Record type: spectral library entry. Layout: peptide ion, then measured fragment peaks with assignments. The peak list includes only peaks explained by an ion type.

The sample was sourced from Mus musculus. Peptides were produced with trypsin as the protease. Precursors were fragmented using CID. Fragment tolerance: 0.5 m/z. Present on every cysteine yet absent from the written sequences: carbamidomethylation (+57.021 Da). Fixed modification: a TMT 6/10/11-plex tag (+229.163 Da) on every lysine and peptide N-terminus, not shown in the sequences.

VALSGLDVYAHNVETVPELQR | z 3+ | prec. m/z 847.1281
416.2 97 [y3+]
642.3 961 [y5+]
643.3 284 [y5+ M+1]
661.2 256 [y11++]
678.2 174 [b11++]
708.1 885 [y19-H2O+++]
735.2 488 [b12++]
741.2 130 [y6+]
778.5 102 [y13++]
785.1 951 [b13++]
827.7 166 [y14++]
885.3 321 [b7+ or y15++]
890.8 216 [b15-H2O++]
900.2 310 [b15++]
940.7 1000 [b16-H2O++ or b16-NH3++]
949.8 507 [b16++]
971.2 427 [y8+]
972.3 278 [y8+ M+1]
984.4 199 [b8+]
985.3 136 [b8+ M+1]
1070.3 256 [y9+ or y19++]
1147.4 166 [b9+]
1148.5 146 [b9+ M+1]
1184.4 338 [y10+]
1185.4 201 [y10+ M+1]
1218.6 333 [b10+]
1219.6 254 [b10+ M+1]
Est. probability: 99%